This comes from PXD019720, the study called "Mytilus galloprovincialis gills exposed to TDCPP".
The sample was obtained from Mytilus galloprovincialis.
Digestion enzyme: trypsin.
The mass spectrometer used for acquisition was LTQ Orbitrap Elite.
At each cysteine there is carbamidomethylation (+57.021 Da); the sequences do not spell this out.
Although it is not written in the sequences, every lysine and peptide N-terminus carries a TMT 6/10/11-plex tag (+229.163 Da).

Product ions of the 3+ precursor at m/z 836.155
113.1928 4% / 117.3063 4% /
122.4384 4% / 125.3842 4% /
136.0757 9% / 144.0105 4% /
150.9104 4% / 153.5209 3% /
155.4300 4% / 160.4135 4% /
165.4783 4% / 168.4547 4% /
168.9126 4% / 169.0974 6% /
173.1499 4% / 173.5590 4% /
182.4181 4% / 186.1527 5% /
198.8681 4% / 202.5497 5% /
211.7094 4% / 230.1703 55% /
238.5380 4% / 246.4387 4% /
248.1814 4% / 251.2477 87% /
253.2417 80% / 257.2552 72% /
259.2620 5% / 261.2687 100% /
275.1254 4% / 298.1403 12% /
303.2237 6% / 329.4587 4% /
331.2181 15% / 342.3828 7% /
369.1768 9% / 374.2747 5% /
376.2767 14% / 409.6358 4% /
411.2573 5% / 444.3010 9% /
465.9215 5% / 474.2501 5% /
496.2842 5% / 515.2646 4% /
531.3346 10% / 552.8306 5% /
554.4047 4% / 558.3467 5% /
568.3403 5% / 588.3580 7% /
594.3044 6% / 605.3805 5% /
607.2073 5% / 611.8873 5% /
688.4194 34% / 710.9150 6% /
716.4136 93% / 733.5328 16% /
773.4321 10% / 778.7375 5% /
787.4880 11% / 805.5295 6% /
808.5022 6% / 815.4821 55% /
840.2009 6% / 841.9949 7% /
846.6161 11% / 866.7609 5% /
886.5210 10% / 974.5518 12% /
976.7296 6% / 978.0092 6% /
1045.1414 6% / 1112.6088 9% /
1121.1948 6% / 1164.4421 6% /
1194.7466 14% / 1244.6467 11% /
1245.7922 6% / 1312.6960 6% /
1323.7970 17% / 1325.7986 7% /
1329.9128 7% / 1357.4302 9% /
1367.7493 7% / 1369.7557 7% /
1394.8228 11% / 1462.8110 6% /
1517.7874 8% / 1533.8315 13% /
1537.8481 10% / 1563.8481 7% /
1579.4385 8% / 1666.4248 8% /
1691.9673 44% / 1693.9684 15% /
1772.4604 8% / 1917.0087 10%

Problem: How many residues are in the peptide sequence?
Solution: 17 residues in total.

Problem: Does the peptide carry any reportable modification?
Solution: Modifications to report: none.

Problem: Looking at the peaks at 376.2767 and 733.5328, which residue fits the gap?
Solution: Gap 357.2561: lysine (K) with a TMT 6/10/11-plex tag, residue mass 357.2579.

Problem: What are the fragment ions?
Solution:
* 716.4136 = b5
* 230.1703 = whole tag
* 815.4821 = b6
* 1691.9673 = y11
* 688.4194 = a5
* 1323.7970 = y7
* 733.5328 = y2
* 331.2181 = b1
* 376.2767 = y1
* 1194.7466 = y6
* 298.1403 = int(PAE)
* 846.6161 = y3
* 787.4880 = a6
* 1394.8228 = y8
* 531.3346 = b3
* 369.1768 = int(PAEA)
* 444.3010 = b2
* 1112.6088 = b9
* 588.3580 = b4
* 303.2237 = a1
* 1312.6960 = b11

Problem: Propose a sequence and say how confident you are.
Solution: TLSGQVPAEAESNFLKK
Match probability: 99%
Alternatives: -